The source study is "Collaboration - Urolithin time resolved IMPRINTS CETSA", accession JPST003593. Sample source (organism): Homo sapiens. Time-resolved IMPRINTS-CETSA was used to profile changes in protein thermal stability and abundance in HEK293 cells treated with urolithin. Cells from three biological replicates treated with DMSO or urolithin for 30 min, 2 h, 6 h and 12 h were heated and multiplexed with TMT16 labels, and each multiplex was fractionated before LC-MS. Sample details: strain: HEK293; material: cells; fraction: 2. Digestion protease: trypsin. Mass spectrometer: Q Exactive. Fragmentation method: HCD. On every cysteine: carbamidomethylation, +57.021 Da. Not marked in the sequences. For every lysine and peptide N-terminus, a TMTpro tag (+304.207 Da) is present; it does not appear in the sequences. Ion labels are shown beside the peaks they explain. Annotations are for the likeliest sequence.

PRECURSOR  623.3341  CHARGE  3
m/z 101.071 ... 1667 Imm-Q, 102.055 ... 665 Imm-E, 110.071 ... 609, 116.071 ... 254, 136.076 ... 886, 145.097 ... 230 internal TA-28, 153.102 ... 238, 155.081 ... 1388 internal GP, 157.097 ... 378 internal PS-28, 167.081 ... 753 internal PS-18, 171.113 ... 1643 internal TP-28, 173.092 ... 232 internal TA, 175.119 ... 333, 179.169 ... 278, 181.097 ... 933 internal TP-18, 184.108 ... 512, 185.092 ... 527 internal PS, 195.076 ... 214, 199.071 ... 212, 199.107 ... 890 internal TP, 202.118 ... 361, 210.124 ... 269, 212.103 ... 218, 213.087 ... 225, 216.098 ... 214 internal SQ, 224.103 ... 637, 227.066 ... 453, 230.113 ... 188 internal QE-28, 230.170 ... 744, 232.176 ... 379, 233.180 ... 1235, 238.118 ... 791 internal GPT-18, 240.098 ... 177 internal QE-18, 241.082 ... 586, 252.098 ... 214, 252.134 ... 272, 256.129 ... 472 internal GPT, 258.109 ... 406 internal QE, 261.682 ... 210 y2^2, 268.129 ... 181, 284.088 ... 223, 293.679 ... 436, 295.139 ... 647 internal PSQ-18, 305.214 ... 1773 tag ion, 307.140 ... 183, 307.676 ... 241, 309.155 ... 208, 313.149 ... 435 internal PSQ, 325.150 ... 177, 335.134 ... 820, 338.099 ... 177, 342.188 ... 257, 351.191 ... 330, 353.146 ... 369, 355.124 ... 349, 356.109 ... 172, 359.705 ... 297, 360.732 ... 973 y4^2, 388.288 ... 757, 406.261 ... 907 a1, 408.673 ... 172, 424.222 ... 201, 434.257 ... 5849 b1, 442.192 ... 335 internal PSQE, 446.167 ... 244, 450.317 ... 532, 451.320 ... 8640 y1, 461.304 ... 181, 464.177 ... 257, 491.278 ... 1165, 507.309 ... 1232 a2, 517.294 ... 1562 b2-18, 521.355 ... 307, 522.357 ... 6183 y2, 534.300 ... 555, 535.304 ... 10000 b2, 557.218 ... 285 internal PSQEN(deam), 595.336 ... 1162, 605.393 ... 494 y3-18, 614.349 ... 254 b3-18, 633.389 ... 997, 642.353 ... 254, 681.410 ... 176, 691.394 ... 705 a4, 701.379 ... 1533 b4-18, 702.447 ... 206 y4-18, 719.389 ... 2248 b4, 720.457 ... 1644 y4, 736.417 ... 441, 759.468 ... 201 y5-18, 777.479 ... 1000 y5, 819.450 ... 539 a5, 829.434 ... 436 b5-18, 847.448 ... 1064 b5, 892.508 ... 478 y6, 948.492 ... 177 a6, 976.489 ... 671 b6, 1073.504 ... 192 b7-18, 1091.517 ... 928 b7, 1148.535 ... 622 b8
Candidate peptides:
* ETPSQEN(deam)GPTAK, 99%
PTMs: deamidation on N7; Chemical formula: C67[13C]14H132N16[15N]4O29; Explained intensity: 75%; Backbone bonds with an ion: 9 of 11; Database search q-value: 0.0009; From protein: Protein phosphatase 1G (PPM1G, O15355); Location: 198-209